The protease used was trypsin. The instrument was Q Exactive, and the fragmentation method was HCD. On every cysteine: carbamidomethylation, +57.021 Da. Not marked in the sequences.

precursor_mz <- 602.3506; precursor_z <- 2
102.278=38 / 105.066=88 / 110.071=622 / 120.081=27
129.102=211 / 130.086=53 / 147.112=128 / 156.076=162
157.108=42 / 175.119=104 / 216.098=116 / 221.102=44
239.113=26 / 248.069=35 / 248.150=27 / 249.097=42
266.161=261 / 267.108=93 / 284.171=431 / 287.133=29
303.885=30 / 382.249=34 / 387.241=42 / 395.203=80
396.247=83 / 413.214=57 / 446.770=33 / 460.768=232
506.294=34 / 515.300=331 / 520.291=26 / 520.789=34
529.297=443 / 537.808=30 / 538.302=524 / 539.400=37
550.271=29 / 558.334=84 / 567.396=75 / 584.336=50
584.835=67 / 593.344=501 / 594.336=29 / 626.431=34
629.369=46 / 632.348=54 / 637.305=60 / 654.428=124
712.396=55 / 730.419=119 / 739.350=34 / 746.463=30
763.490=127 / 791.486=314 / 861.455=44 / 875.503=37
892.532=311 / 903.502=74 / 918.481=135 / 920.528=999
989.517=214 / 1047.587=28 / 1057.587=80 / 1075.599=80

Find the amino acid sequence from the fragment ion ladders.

The precursor, m/z 602.3506 with charge state 2+, has neutral mass 1202.687 Da.

We read the y series from the C-terminus, starting from water plus a proton (19.018):
y1 147.112: +128.094 = K
y2 284.171: +137.059 = H
y3 413.214: +129.043 = E
y4 550.271: +137.057 = H
y5 637.305: +87.034 = S
y(n) 1047.587: +410.282 = a gap, left open
Step from the final y ion to the whole peptide (MH+): 156.11 = R

b series, N-terminal residue first, counted from a proton (1.007):
b(n) 567.396: +566.389 = a gap, left open
b(n) 654.428: +87.032 = S
b(n) 791.486: +137.058 = H
b(n) 920.528: +129.042 = E
b(n) 1057.587: +137.059 = H
Delta (MH+ - H2O - last b): 128.10 = K

Result: R<410.282>SHEHK, incomplete where a mass is shown.

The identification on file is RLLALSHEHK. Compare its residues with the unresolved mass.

410.282 Da is LLAL, whose residues add up to 410.289.
The peptide's calculated mass is 1202.688 Da.

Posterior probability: 0.99
Peak assignments:
imm(H)	110.071
y1-H2O	129.102
y1-NH3	130.086
y1	147.112
HE-CO internal	239.113
HE-H2O internal	249.097
y2-H2O	266.161
HE internal	267.108
y2	284.171
b7-H2O++	387.241
y3-H2O	395.203
b7++	396.247
y3	413.214
b8++	460.768
y9-H2O++	515.300
b9-H2O++	520.291
b9-NH3++	520.789
b9++	529.297
a5	539.400
y4	550.271
b5	567.396
p-H2O++	593.344
a6	626.431
y5	637.305
b6	654.428
a7	763.490
b7	791.486
a8	892.532
b8-NH3	903.502
b8	920.528
y9	1047.587
b9	1057.587